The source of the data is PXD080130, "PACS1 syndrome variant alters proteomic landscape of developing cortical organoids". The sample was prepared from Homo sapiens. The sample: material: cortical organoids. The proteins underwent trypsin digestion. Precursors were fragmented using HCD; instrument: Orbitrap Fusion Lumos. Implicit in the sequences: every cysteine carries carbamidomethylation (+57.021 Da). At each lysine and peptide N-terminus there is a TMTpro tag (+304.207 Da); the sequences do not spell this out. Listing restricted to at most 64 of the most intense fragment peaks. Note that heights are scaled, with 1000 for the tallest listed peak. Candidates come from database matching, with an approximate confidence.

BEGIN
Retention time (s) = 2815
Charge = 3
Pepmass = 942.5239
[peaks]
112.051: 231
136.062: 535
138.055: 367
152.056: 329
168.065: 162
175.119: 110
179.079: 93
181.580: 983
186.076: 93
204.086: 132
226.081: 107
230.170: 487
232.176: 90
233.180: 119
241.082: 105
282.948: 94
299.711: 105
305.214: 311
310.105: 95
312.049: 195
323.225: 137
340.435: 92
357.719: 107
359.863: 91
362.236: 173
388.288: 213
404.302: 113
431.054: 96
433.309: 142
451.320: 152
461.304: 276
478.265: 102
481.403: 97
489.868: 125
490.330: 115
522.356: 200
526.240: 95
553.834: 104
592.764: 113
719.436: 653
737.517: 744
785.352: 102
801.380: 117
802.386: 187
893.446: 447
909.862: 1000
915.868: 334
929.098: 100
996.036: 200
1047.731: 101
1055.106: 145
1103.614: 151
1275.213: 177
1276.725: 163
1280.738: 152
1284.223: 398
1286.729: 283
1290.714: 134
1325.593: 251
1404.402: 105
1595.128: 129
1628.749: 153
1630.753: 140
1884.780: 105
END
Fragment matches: [(451.320, "y1 +K"), (522.356, "y2 +A"), (719.436, "y7^2"), (737.517, "b1 +K"), (433.309, "y1-18"), (996.036, "y12-98^2"), (1290.714, "b6-98"), (1103.614, "b11-98^2"), (909.862, "precursor-98^3"), (305.214, "cleaved tag")]
Candidate: KPEEES[+79.9663]PRKDDAK, probability 90%
Modifications: phosphorylation on S6 | Chemical formula: C95[13C]28H206N23[15N]8O40P | Precursor mass error: +0.7 ppm | Share of listed intensity explained: 27% | Bond coverage: 4 of 12 | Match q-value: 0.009 | Protein: Nuclear autoantigenic sperm protein (NASP, P49321) | Organism: Homo sapiens | Residues the ladder does not order: P2-S6, P7-D11